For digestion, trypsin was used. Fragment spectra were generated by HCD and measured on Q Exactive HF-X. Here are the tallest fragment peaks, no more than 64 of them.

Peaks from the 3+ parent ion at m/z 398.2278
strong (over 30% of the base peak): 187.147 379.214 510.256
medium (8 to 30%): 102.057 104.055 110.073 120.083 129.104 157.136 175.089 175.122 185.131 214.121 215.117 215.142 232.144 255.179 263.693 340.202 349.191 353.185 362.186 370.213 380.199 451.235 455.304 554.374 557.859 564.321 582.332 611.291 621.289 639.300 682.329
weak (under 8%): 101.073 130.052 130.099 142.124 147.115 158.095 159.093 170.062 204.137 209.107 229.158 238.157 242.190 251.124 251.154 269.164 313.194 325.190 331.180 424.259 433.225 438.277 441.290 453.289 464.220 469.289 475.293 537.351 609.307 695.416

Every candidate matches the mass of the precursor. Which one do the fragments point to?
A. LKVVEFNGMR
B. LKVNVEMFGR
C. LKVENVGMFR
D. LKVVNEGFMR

Candidate B: LKVNVEMFGR. Match counts for b and y ions: 2 for A, 8 for B, 5 for C and 5 for D.

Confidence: 0.99
Peak identities: 102.06 -> immonium E | 104.06 -> immonium M | 120.08 -> immonium F | 158.10 -> y1-NH3 | 175.12 -> y1 | 215.12 -> y2-NH3 | 232.14 -> y2 | 242.19 -> b2 | 313.19 -> internal VNV | 362.19 -> y3-NH3 | 379.21 -> y3 | 438.28 -> b4-NH3 | 441.29 -> internal KVNV | 455.30 -> b4 | 510.26 -> y4 | 537.35 -> b5-NH3 | 554.37 -> b5 | 621.29 -> y5-H2O | 639.30 -> y5